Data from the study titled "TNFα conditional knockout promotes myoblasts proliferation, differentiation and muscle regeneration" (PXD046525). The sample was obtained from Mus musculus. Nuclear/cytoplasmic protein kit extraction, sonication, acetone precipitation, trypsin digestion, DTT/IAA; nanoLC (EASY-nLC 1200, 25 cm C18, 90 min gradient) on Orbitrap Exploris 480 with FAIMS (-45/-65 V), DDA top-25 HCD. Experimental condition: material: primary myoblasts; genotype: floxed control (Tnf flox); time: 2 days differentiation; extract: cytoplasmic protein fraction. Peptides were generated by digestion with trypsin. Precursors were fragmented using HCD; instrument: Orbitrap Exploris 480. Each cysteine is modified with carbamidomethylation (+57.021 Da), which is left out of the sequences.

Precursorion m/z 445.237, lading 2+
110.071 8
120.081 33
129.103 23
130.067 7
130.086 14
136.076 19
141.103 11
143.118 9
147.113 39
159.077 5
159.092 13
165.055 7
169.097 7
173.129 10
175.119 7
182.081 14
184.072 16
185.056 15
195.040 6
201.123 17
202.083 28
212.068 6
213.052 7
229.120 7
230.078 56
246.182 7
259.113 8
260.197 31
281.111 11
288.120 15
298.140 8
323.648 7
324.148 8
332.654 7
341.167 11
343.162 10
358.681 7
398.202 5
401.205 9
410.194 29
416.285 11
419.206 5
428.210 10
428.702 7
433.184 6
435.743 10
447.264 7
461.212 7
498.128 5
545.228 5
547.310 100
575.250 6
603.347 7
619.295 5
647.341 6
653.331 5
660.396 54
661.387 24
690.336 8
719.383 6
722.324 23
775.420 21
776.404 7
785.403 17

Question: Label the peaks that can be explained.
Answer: y1 +K (147.113), y2 +L (260.197), y5 +TGE (547.310), y6 +I (660.396), y7 +D (775.420), b2 +ND (230.078), b3 +I (343.162), y1-H2O (129.103), y1-NH3 (130.086), b2-H2O (212.068), b2-NH3 (213.052), a2 (202.083), int. TGE (288.120), int. ITGE (401.205)

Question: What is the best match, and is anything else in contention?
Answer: NDITGELK
P(correct): 99%